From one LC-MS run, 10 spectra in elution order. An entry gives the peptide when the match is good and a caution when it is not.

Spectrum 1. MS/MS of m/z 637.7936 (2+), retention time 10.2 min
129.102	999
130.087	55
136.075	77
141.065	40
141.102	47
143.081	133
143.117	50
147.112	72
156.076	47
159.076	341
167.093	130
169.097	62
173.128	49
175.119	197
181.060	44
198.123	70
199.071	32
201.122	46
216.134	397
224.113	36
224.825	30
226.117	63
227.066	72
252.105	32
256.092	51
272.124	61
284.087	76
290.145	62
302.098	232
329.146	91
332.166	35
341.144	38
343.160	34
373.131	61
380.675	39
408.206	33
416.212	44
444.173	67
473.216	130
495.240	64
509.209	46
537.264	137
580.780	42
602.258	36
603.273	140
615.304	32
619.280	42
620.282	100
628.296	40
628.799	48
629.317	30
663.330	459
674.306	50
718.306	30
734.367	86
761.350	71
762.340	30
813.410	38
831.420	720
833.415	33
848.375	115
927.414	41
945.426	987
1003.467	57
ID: AAED[Carbamidomethyl]PAPASSSSK
Estimated probability: 0.75
Not ruled out: none close
Observed mass: 1273.573 Da
Peak annotations: 129.10: y1-H2O | 130.09: y1-NH3 | 143.08: b2 | 147.11: y1 | 216.13: y2-H2O | 272.12: b3 | 332.17: y7 2+ | 341.14: D[Carbamidomethyl]PA internal | 343.16: PASS internal | 408.21: y4 | 416.21: y9 2+ | 444.17: b4 | 495.24: y5 | 663.33: y7 | 734.37: y8 | 762.34: b8-H2O | 813.41: y9-H2O | 831.42: y9 | 1003.47: y10

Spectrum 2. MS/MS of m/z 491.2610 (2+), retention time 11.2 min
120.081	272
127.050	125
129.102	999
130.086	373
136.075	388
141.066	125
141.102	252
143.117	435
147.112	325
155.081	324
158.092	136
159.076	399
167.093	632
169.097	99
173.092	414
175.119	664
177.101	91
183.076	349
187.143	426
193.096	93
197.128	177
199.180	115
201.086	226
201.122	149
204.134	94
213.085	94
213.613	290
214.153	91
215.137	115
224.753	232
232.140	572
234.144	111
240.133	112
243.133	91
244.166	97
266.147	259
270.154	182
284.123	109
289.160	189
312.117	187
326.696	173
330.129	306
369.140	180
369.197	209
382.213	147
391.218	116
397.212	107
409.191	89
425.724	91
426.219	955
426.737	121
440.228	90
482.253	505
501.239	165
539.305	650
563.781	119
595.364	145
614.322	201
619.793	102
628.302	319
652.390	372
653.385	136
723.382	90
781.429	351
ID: EAELIH[Carbamidomethyl]GR
Estimated probability: 0.70
Not ruled out: none close
Observed mass: 980.507 Da
Peak annotations: 158.09: y1-NH3 | 173.09: a2 | 175.12: y1 | 183.08: b2-H2O | 201.09: b2 | 215.14: EL-CO internal | 232.14: y2 | 243.13: EL internal | 270.15: y4 2+ | 312.12: b3-H2O | 326.70: y5 2+ | 330.13: b3 | 382.21: y6-H2O 2+ | 391.22: y6 2+ | 409.19: y3-NH3 | 426.22: y3 | 426.74: y7 2+ | 482.25: precursor-H2O 2+ | 539.31: y4 | 652.39: y5 | 781.43: y6

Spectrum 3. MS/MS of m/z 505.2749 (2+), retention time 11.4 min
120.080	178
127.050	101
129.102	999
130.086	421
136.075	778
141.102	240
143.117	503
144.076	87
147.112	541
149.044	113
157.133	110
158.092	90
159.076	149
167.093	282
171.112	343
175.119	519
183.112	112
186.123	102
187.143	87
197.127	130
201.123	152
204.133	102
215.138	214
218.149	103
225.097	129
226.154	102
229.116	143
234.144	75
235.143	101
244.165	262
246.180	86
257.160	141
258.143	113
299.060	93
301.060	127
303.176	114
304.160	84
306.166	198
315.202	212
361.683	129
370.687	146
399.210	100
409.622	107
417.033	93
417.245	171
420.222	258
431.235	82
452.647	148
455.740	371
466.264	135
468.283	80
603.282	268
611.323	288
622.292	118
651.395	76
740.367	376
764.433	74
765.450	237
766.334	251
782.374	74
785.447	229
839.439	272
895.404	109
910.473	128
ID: VAVEH[Carbamidomethyl]LER
Estimated probability: 0.75
Not ruled out: none close
Observed mass: 1008.535 Da
Peak annotations: 143.12: a2 | 158.09: y1-NH3 | 171.11: b2 | 175.12: y1 | 304.16: y2 | 306.17: y4 2+ | 361.68: y5-H2O 2+ | 370.69: y5 2+ | 417.25: y3 | 420.22: y6 2+ | 455.74: y7 2+ | 611.32: y4 | 740.37: y5 | 839.44: y6 | 910.47: y7

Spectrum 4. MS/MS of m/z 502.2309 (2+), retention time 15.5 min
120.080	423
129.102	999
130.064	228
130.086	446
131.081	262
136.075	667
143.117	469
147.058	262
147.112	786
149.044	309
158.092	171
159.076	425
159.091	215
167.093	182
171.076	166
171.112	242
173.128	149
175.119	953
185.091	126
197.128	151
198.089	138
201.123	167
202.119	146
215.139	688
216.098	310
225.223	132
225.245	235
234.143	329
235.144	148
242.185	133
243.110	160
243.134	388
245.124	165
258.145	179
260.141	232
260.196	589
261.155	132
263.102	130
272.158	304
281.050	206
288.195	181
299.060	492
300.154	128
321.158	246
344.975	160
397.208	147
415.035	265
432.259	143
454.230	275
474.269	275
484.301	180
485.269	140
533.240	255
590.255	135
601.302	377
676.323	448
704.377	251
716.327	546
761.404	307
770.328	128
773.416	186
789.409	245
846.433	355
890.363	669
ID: IC[Propionamide]DFGYSK
Estimated probability: 0.90
Not ruled out: none close
Formula: C45H66N10O14S
Theoretical neutral mass: 1002.4481 Da
Mass error: -0.8 ppm
Matched intensity: 32%
Observed mass: 1002.447 Da
Order not fixed by the main ion series: none
Peak annotations: 120.08: immonium F | 129.10: y1-H2O | 130.09: y1-NH3 | 136.08: immonium Y | 147.11: y1 | 234.14: y2 | 260.14: a2 | 397.21: y3 | 454.23: y4 | 601.30: y5 | 716.33: y6 | 770.33: b6 | 890.36: y7

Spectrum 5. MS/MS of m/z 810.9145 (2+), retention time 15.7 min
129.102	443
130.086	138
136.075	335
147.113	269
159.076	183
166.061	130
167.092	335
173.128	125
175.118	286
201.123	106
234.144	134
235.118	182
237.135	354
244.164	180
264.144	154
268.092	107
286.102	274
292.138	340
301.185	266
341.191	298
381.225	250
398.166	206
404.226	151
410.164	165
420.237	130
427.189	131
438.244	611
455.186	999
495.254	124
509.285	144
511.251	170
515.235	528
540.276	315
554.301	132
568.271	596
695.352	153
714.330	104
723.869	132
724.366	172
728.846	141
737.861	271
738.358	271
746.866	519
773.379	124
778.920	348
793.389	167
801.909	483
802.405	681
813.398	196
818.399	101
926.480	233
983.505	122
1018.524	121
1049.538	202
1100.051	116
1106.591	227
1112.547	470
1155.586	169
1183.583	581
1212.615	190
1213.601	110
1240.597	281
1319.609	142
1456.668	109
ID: RGWDAQVLGEAPH[Carbamidomethyl]K
Estimated probability: 0.90
Not ruled out: none close
Formula: C71H109N23O21
Theoretical neutral mass: 1619.8168 Da
Mass error: -1.5 ppm
Matched intensity: 44%
Observed mass: 1619.814 Da
Order not fixed by the main ion series: R1-D4, A5-Q6
Peak annotations: 129.10: y1-H2O | 130.09: y1-NH3 | 147.11: y1 | 264.14: PH[Carbamidomethyl]-CO internal | 292.14: PH[Carbamidomethyl] internal | 341.19: y2 | 420.24: y3-H2O | 438.24: y3 | 509.29: y4 | 515.24: b4 | 695.35: y6 | 714.33: b6 | 737.86: b13 2+ | 738.36: b13 2+ 13C | 801.91: precursor-H2O 2+ | 802.41: precursor-NH3 2+ | 813.40: b7 | 926.48: b8 | 983.51: b9 | 1018.52: y9-NH3 | 1106.59: y10 | 1112.55: b10 | 1155.59: a11 | 1183.58: b11

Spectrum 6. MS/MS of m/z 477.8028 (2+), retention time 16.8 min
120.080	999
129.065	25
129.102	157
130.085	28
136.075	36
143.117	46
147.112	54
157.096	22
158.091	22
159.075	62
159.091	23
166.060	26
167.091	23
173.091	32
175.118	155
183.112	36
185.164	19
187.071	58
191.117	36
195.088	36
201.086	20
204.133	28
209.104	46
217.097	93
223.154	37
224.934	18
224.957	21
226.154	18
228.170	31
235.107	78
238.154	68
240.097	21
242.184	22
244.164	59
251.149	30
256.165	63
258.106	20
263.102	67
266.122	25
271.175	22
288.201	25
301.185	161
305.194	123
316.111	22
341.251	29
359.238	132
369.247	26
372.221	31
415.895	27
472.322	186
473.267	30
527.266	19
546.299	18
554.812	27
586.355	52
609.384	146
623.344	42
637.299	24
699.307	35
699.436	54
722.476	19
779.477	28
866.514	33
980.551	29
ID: [Formyl]-KVIITAPGK
Estimated probability: 0.30
Not ruled out: [Formyl]-KVLITAPGK (confidence 0.30); K[Formyl]VIITAPGK (confidence 0.25)
Observed mass: 953.591 Da
Peak annotations (first sequence): 129.10: a1 | 130.09: y1-NH3 | 147.11: y1 | 157.10: b1 | 204.13: y2 | 228.17: a2 | 238.15: b2-H2O | 256.17: b2 | 301.19: y3 | 341.25: a3 | 369.25: b3 | 372.22: y4 | 473.27: y5 | 586.36: y6 | 699.44: y7

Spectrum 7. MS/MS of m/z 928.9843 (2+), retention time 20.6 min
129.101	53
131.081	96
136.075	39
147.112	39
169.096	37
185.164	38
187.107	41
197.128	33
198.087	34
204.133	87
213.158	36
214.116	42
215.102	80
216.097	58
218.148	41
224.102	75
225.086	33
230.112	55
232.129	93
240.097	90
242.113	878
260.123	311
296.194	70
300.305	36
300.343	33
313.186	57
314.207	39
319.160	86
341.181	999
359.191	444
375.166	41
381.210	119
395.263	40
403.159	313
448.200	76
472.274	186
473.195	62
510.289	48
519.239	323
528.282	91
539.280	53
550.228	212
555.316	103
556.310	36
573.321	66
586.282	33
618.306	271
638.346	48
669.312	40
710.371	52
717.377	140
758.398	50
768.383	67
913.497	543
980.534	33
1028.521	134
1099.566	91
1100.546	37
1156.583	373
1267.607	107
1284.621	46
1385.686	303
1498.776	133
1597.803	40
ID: [Carbamidomethyl]-TTVITQGADPVVVAEDGK
Estimated probability: 0.75
Not ruled out: none close
Observed mass: 1855.954 Da
Peak annotations: 129.10: y1-H2O | 131.08: a1 | 147.11: y1 | 185.16: VI-CO internal | 187.11: y2-NH3 | 197.13: PV internal | 204.13: y2 | 213.16: VI internal | 230.11: TQ internal | 232.13: a2 | 242.11: b2-H2O | 260.12: b2 | 296.19: PVV internal | 314.21: TVI internal | 319.16: y3 | 341.18: b3-H2O | 359.19: b3 | 395.26: PVVV internal | 448.20: y4 | 472.27: b4 | 519.24: y5 | 555.32: b5-H2O | 573.32: b5 | 618.31: y6 | 717.38: y7 | 758.40: b7 | 913.50: y9 | 1028.52: y10 | 1099.57: y11 | 1156.58: y12 | 1267.61: y13-NH3 | 1385.69: y14 | 1498.78: y15

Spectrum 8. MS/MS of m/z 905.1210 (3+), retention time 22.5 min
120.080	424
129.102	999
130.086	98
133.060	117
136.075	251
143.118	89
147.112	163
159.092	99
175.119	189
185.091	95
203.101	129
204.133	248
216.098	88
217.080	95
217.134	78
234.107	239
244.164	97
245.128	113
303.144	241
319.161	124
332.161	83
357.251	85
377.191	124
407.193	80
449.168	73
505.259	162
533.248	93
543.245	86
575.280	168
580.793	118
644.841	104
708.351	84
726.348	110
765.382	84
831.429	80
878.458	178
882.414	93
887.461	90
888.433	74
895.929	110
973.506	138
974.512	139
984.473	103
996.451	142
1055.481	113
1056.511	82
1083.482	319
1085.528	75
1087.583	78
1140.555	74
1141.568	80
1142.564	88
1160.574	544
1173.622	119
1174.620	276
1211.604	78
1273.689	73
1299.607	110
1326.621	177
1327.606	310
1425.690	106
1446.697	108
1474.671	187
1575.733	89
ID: KYDSTLGIFDADVKPSGETAISVDGK
Estimated probability: 0.99
Not ruled out: none close
Formula: C119H189N29O43
Theoretical neutral mass: 2712.3494 Da
Mass error: -3.0 ppm
Matched intensity: 45%
Observed mass: 2712.341 Da
Cleavage: one end was not made by the enzyme
Order not fixed by the main ion series: K1-D3, S4-L6, F9-D10, P15-I21, S22-V23
Peak annotations: 120.08: immonium F | 129.10: y1-H2O | 130.09: y1-NH3 | 136.08: immonium Y | 147.11: y1 | 204.13: y2 | 319.16: y3 | 407.19: b3 | 449.17: FDAD internal | 505.26: y5 | 580.79: y12 2+ | 644.84: y13 2+ | 708.35: b6 | 765.38: b7 | 878.46: b8 | 1140.56: b10 | 1141.57: b10 13C | 1142.56: y12-H2O | 1160.57: y12 | 1211.60: b11 | 1326.62: b12 | 1425.69: b13

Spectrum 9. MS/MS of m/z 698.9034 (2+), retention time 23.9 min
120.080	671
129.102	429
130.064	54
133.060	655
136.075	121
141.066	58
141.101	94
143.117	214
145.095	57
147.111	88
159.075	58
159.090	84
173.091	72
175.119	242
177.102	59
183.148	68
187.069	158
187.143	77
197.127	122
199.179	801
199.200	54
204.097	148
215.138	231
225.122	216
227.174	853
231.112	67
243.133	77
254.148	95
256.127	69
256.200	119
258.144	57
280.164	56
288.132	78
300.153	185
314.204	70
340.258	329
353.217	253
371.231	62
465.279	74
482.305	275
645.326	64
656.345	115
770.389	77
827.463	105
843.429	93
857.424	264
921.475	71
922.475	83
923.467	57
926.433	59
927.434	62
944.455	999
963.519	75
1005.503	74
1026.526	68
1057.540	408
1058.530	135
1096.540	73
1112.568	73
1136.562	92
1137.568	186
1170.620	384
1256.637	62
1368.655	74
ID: LILISSNC[Propionamide]PPLR
Estimated probability: 0.75
Not ruled out: LILISTNC[Carbamidomethyl]PPLR (confidence 0.15)
The evidence is split between these peptides.
Observed mass: 1395.792 Da
Peak annotations (first sequence): 175.12: y1 | 199.18: a2 | 227.17: b2 | 314.20: LIS internal | 340.26: b3 | 465.28: y4-NH3 | 482.31: y4 | 656.35: y5 | 770.39: y6 | 857.42: y7 | 927.43: y8-NH3 | 944.46: y8 | 1057.54: y9 | 1170.62: y10

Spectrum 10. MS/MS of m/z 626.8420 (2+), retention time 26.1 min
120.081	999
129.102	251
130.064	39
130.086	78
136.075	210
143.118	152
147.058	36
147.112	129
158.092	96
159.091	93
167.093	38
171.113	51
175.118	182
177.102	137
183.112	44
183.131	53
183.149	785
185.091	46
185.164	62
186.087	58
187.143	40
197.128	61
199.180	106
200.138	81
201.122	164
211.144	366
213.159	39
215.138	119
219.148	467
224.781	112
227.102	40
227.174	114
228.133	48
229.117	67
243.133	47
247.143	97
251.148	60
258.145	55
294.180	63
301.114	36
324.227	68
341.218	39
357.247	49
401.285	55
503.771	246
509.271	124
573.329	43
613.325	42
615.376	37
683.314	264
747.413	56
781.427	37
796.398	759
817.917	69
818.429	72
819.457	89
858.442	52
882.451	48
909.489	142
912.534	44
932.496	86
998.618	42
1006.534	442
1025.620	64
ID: FVPILC[Propionamide]GSAFK
Estimated probability: 0.90
Not ruled out: none close
Formula: C60H93N13O14S
Theoretical neutral mass: 1251.6686 Da
Mass error: +0.7 ppm
Matched intensity: 64%
Observed mass: 1251.669 Da
Order not fixed by the main ion series: F1-V2, G7-A9
Peak annotations: 120.08: immonium F | 129.10: y1-H2O | 130.09: y1-NH3 | 147.11: y1 | 183.15: PI-CO internal | 197.13: VP internal | 199.18: IL-CO internal | 211.14: PI internal | 219.15: a2 | 227.17: IL internal | 247.14: b2 | 294.18: y2 | 324.23: PIL internal | 503.77: y9 2+ | 509.27: y5 | 683.31: y6 | 796.40: y7 | 909.49: y8 | 1006.53: y9

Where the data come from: Species of origin: Arabidopsis thaliana. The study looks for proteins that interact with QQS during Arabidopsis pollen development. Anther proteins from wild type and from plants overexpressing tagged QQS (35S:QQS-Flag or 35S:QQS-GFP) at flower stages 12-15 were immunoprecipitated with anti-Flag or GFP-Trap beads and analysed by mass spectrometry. Sample conditions: material: anthers; time: flower stage 12-15; extract: immunoprecipitate. Protease for the digest: trypsin. Fragmentation was carried out by HCD, with LTQ as the instrument.